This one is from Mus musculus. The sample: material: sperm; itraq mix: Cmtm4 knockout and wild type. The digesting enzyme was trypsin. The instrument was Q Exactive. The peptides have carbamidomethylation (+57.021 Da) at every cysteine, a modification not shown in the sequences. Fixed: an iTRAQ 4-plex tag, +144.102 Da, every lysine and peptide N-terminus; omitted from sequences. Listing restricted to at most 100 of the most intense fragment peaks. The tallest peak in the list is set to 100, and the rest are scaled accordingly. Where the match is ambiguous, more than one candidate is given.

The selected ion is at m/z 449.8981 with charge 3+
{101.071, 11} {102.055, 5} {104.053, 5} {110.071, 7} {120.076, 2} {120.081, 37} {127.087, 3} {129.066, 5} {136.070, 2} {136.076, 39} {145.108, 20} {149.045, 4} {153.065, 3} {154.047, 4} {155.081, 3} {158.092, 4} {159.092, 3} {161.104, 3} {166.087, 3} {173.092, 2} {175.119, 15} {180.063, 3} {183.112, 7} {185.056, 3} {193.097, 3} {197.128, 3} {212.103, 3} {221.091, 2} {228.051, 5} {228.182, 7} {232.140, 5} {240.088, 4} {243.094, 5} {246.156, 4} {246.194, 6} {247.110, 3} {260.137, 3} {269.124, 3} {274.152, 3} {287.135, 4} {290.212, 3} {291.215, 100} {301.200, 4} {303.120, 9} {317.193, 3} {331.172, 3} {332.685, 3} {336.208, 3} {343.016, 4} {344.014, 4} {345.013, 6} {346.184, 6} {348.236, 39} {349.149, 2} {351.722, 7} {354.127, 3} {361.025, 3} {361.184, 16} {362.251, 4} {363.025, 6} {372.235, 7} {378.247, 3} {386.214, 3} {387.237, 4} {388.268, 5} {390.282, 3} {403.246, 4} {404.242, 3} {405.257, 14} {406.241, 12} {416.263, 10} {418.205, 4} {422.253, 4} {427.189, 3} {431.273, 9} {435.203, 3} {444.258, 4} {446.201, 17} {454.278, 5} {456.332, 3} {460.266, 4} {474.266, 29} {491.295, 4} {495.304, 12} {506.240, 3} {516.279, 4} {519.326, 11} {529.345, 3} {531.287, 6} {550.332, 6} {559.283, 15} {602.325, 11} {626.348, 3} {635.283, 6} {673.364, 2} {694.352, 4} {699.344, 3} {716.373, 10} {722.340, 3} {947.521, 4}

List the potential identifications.
DGELYMFGK
Reliability: 0.99

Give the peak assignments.
y1+ at 291.215, y2+ at 348.236, y3+ at 495.304, y4+ at 626.348, y7++ at 516.279, b1+ at 260.137, b3+ at 446.201, b4+ at 559.283, b5+ at 722.340, a1+ at 232.140, a3+ at 418.205, a4+ at 531.287, a5+ at 694.352, imm(E) at 102.055, imm(M) at 104.053, imm(F) at 120.081, imm(Y) at 136.076, intact tag at 145.108